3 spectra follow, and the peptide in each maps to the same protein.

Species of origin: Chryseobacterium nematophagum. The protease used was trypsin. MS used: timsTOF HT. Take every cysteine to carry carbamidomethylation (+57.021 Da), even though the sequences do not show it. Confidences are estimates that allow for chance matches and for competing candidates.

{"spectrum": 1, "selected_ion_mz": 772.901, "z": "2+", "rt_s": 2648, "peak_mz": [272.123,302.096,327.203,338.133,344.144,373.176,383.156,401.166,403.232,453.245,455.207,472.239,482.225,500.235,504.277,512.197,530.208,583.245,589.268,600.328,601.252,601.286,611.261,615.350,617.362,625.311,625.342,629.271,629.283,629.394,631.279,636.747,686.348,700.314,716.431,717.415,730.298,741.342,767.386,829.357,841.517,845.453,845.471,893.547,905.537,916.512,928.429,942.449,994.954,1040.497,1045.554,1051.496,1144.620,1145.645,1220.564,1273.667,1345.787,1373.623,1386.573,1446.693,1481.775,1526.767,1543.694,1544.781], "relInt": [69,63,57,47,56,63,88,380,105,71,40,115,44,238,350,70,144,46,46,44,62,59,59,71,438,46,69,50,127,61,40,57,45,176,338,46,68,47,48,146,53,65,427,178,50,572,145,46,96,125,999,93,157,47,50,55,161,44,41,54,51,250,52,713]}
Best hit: VGDEVEAEVLTLDR, probability 99%
Fragment ions: 403.232 [y_3+], 504.277 [y_4+], 617.362 [y_5+], 716.431 [y_6+], 845.471 [y_7+], 916.512 [y_8+], 1045.554 [y_9+], 1144.620 [y_10+], 1273.667 [y_11+], 272.123 [b_3+], 401.166 [b_4+], 500.235 [b_5+], 629.283 [b_6+], 700.314 [b_7+], 829.357 [b_8+], 928.429 [b_9+], 600.328 [y_5-NH3+], 383.156 [b_4-H2O+], 482.225 [b_5-H2O+], 611.261 [b_6-H2O+], 472.239 [a_5+], 601.286 [a_6+], 1544.781 [prec+], 302.096 [GDE internal], 344.144 [DEV internal]

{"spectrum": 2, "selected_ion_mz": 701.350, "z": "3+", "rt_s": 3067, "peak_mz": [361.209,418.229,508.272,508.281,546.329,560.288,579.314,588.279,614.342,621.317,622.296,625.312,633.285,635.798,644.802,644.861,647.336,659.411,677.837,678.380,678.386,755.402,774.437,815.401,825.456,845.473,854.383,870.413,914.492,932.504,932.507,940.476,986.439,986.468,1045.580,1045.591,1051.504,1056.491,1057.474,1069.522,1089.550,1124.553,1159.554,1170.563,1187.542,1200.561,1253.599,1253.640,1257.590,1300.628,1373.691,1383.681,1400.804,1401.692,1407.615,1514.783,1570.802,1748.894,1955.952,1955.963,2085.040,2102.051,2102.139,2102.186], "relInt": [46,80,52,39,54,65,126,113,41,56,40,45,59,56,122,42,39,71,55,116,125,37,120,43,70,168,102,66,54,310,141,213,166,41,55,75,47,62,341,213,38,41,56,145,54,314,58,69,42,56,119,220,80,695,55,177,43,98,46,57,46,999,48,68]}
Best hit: [-17.0265]-QLEPHPWDALSADLKVGDK, probability 90%
Fragment ions: 418.229 [y_4+], 546.329 [y_5+], 659.411 [y_6+], 774.437 [y_7+], 845.473 [y_8+], 932.504 [y_9+], 1045.591 [y_10+], 1514.783 [y_14+], 1748.894 [y_16+], 588.279 [b_5+], 986.439 [b_8+], 1057.474 [b_9+], 1170.563 [b_10+], 1257.590 [b_11+], 1955.952 [b_18+], 914.492 [y_9-H2O+], 854.383 [b_7-NH3+], 2102.051 [prec+]
Probably mixed in: TVMENFVAFVDK/2 at m/z 700.35, with 361.209 [y_3+], 508.281 [y_4+], 579.314 [y_5+], 678.380 [y_6+], 825.456 [y_7+]

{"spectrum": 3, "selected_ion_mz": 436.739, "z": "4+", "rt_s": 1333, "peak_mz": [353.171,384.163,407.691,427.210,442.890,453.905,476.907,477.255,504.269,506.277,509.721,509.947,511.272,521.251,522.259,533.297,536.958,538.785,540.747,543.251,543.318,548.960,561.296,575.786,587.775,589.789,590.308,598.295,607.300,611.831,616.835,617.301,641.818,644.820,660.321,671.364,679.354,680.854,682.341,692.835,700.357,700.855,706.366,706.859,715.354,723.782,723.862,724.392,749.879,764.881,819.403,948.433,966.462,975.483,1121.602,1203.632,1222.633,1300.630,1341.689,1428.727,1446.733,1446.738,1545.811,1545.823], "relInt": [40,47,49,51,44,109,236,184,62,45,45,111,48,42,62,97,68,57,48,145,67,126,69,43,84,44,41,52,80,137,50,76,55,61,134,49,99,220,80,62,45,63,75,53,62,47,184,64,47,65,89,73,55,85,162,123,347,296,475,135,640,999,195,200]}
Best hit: VVVSHTGIFRDEEKK, probability 99%
Fragment ions: 533.297 [y_4+], 1121.602 [y_9+], 561.296 [y_9++], 1222.633 [y_10+], 611.831 [y_10++], 453.905 [y_11+++], 1446.733 [y_12+], 723.862 [y_12++], 1545.811 [y_13+], 548.960 [y_14+++], 1341.689 [y_11-H2O+], 1428.727 [y_12-H2O+], 715.354 [y_12-NH3++], 764.881 [y_13-NH3++]

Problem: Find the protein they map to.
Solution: Small ribosomal subunit protein bS1 (D1631_12990, A0A3M7L991).

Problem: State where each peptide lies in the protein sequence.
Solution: QLEPHPWDALSADLKVGDK (292-310), VGDEVEAEVLTLDR (355-368), VVVSHTGIFRDEEKK (543-557).

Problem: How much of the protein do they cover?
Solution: Out of 595 residues, 48; that is 8%.